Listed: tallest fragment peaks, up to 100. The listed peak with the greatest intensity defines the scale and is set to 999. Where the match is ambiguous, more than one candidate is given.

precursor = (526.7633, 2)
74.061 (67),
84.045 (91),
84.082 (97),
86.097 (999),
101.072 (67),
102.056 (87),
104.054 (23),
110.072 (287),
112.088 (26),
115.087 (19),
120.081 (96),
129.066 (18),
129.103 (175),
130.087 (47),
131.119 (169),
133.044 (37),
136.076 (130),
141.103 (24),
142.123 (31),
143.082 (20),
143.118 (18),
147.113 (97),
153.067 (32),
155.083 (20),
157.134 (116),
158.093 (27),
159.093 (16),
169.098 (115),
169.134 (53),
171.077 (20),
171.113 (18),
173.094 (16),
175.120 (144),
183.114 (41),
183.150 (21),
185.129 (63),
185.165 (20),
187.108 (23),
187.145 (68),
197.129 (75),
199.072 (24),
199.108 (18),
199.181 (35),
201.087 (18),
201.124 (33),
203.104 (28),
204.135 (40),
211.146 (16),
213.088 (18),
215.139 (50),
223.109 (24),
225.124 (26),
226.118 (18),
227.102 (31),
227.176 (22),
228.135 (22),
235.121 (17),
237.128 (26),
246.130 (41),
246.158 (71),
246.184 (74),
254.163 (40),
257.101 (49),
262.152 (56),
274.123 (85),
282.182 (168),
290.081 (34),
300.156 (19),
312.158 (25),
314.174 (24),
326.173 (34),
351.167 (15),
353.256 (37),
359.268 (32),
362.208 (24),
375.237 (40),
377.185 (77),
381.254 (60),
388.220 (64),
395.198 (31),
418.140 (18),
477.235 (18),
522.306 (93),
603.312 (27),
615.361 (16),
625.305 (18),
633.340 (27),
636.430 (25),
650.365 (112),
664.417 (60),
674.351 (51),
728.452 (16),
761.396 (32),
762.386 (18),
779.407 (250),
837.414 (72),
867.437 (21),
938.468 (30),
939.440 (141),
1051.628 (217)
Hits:
* LC[Carbamidomethyl]EQFLSR (prob. 99%)
Modified residues: carbamidomethylation on C2; Error: -0.0 ppm; Bond coverage: 7 of 7; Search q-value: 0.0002; From protein: NB-ARC domain protein (SRIMR7_12925, A0ABY3YYC4); Measured neutral mass: 1051.512 Da
Assignments:
immonium L/I: 86.097
y6: 779.407
y1: 175.120
y7: 939.440
y5: 650.365
immonium F: 120.081
y4: 522.306
immonium E-H2O: 84.045
immonium E: 102.056
b2: 274.123
immonium Q: 101.072
y2: 262.152
a2: 246.130
y3: 375.237
immonium C(cam): 133.044
y6-H2O: 761.396
y5-NH3: 633.340
y1-NH3: 158.093
immonium R-NH3: 112.088
internal-C[Carbamidomethyl]EQ: 418.140
y6-NH3: 762.386

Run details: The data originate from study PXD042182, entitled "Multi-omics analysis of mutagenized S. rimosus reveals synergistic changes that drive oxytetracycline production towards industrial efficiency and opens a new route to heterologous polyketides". The sample was sourced from Streptomyces rimosus subsp. rimosus. Recorded for this sample: material: cells. Peptides were generated by digestion with trypsin. The spectra were recorded on Q Exactive HF. Note that fragments of known charge are reported as if singly charged.